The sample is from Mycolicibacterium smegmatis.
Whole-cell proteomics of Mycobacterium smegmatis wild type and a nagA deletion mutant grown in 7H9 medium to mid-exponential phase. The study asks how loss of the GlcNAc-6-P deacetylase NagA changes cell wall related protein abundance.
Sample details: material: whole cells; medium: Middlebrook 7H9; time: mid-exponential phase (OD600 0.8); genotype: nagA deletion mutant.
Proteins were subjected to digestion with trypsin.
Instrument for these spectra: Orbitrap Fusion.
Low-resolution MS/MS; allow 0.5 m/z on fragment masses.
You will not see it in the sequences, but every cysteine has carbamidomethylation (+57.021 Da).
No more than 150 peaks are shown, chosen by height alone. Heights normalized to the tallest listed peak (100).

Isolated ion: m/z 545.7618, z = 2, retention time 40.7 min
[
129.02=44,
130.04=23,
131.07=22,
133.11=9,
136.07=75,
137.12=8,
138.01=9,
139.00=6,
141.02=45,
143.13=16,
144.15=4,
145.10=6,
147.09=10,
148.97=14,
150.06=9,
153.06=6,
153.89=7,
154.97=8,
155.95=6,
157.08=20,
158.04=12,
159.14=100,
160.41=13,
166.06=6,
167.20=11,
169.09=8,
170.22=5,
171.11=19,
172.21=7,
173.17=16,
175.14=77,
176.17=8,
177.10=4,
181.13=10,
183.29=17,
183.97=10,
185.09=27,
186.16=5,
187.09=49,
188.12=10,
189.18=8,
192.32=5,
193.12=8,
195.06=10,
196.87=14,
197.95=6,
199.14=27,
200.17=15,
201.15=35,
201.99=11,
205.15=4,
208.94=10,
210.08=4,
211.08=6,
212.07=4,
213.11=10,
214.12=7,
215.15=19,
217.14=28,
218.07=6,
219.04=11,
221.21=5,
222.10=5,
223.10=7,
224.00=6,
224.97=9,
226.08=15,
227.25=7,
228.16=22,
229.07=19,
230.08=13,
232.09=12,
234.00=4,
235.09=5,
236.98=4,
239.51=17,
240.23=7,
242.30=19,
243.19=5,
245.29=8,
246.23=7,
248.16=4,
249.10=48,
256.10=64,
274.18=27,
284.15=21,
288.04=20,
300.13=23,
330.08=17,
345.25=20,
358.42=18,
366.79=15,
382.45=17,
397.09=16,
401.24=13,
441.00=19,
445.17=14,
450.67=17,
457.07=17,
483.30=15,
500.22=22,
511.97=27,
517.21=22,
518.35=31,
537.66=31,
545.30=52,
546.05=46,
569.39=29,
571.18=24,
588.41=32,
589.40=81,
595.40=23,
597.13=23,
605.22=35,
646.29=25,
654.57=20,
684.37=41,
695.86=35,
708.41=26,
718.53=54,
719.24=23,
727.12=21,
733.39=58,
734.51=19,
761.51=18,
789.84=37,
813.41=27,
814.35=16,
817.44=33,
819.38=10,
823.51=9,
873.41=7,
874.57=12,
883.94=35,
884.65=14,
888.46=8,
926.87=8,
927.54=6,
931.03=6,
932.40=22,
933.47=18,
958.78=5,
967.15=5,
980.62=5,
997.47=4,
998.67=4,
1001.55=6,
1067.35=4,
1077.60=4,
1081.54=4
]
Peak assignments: y1+ +R 175.14, y4+ +LTE 518.35, y5+ +A 589.40, y6+ +E 718.53, b2+ +AD 187.09, y8-H2O+ 1001.55, b2-H2O+ 169.09, a3+ 345.25, a8+ 888.46
Hits:
#1 ADWEALTER 98%
Mods: none
Error: -0.0 ppm
Matched intensity: 12%
Cleavages seen: 5 of 8
Protein match: R2-like ligand binding oxidase (nrdB, A0QPD3)
Protein positions: 44-52
Organism: Mycolicibacterium smegmatis